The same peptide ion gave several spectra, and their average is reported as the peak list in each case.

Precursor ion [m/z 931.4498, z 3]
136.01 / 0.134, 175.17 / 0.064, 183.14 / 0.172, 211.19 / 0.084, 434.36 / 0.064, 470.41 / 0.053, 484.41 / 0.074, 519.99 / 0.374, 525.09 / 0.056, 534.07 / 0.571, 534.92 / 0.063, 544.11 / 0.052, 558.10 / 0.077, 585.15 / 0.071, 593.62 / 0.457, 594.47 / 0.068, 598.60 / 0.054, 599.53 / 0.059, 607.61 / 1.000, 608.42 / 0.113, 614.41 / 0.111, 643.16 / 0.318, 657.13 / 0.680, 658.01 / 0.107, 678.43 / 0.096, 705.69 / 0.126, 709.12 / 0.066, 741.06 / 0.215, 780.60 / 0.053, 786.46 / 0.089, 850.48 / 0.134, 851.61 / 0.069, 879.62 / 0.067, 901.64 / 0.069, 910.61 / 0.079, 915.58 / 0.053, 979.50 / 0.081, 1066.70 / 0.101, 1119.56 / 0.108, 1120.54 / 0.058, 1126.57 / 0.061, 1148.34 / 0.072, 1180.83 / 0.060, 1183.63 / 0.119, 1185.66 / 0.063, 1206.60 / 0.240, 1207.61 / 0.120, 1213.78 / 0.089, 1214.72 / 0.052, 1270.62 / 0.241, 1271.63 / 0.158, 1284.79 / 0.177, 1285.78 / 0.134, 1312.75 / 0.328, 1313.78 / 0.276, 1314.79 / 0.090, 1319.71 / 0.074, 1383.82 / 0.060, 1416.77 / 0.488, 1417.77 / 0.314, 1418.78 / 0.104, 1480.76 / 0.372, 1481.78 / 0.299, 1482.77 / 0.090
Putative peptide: [+42.0106]-VGYNPDKIHFVPISGFEGDNM[+15.9949]IER 65%; VGYNPDK[+42.0106]IHFVPISGFEGDNM[+15.9949]IER 25%
Positional isomers that this scan does not fully resolve.
Species: Zea mays
Assigned peaks (best match):
immonium Y	136.01
y1	175.17
b9++	534.07
b10++	607.61
b11++	657.13
y5	678.43
b12++	705.69
y13++ or y19+++	741.06
y7	850.48
y7 13C	851.61
a8	901.64
y8	979.50
b9	1066.70
y9	1126.57
y10	1183.63
a10	1185.66
b10	1213.78
b10 13C	1214.72
y11	1270.62
y11 13C	1271.63
a11	1284.79
b11	1312.75
b11 13C	1313.78
y12	1383.82
y13	1480.76
y13 13C	1481.78

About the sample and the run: Taxonomy: Zea mays. The spectra were recorded with HCD fragmentation. Low-resolution MS/MS; allow 0.5 m/z on fragment masses.